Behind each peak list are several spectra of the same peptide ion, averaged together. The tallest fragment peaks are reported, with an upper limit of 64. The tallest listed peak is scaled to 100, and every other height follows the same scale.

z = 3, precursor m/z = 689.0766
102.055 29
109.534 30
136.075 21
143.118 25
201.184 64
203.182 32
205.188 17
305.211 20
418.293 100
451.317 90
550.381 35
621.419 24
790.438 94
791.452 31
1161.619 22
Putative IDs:
1. (itraq8)-LWADLEEIGLAVK(itraq8): firm, 99%
Modified residues: an iTRAQ 8-plex tag on the N-terminus and an iTRAQ 8-plex tag on K13; Calculated monoisotopic mass: 2064.2081 Da; Intensity explained: 70%; Bond coverage: 6 of 12; Residues the ladder does not order: W2-D4, L5-E7, I8-L10
Fragment ions: 451.317 [y1]; 550.381 [y2]; 621.419 [y3]; 418.293 [b1]; 790.438 [b4]; 1161.619 [b7]; 102.055 [Imm-E]; 305.211 [intact tag]; 791.452 [b4 13C]

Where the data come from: Organism of origin: Arabidopsis thaliana. Fragmentation = HCD.